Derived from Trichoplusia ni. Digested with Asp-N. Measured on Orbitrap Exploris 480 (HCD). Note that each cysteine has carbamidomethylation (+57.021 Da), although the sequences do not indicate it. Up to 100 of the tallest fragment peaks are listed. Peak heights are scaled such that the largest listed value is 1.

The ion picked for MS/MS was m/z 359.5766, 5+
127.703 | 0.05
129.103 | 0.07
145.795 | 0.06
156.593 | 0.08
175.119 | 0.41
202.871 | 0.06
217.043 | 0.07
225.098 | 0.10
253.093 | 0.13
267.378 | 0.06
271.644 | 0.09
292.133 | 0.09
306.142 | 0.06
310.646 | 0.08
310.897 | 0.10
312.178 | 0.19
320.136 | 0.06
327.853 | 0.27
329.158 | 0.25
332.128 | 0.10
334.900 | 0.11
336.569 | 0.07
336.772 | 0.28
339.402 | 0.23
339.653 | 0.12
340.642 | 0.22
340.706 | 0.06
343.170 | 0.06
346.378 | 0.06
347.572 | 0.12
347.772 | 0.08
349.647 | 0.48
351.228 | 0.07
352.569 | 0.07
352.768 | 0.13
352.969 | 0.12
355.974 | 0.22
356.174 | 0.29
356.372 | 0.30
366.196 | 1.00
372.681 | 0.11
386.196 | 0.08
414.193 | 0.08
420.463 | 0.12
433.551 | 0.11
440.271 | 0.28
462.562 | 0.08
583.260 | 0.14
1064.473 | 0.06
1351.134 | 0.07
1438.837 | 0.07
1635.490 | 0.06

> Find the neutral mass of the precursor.
1792.847 Da, calculated as (m/z − 1.00728) × 5.

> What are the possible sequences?
- DHRSSDDRRNDKHR (0.99)

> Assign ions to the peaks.
175.119  y1
312.178  y2
156.593  y2^2
440.271  y3
327.853  y7^3
366.196  y8^3
433.551  y10^3
462.562  y11^3
336.569  y13^5
253.093  b2
583.260  b5
292.133  b5^2
349.647  b6^2
340.642  b6-H2O^2
225.098  a2
355.974  precursor-H2O^5
356.174  precursor-NH3^5
356.372  precursor-NH3^5 M+1